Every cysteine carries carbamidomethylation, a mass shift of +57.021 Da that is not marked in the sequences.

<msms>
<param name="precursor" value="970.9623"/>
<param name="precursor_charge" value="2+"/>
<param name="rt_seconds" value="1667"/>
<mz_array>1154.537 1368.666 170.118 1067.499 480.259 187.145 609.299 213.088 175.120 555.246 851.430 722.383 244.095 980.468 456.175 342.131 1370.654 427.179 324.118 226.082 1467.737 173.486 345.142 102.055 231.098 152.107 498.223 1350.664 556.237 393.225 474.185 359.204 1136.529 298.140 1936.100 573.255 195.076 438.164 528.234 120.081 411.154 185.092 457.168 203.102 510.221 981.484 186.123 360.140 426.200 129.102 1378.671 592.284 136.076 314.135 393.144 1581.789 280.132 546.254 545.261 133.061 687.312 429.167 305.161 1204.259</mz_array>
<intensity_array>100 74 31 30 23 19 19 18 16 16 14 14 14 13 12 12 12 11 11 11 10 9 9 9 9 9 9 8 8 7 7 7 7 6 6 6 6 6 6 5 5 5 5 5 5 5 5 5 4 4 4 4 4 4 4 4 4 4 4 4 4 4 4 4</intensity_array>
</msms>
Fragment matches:
y1: 175.120
y3: 393.225
y4: 480.259
y5: 609.299
y6: 722.383
y7: 851.430
y8: 980.468
y9: 1067.499
y10: 1154.537
y11: 1368.666
y12: 1467.737
y13: 1581.789
b2: 231.098
b3: 360.140
b4: 474.185
b5: 573.255
y2-NH3: 305.161
y10-H2O: 1136.529
y11-H2O: 1350.664
b2-H2O: 213.088
b3-H2O: 342.131
b4-H2O: 456.175
b5-H2O: 555.246
a1: 102.055
a2: 203.102
a5: 545.261
internal-EN-H2O: 226.082
internal-EN: 244.095
internal-TEN: 345.142
Imm-F: 120.081
Peptide call: ETENVK(hib)SSEEIESAFR (90%)
Formula: C81H129N21O34
Calculated mass: 1939.9011 Da
Mass error: +4.6 ppm
Intensity explained: 67%
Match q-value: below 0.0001
From protein: Spectrin alpha chain, non-erythrocytic 1 (Sptan1, P16546)
Taxon: Mus musculus
Order not shown by the fragments: E1-T2, A14-F15

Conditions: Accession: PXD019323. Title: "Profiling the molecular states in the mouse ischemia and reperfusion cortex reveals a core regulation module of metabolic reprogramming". The material is from Mus musculus. Proteolysis: trypsin. These are HCD spectra acquired on Q Exactive Plus.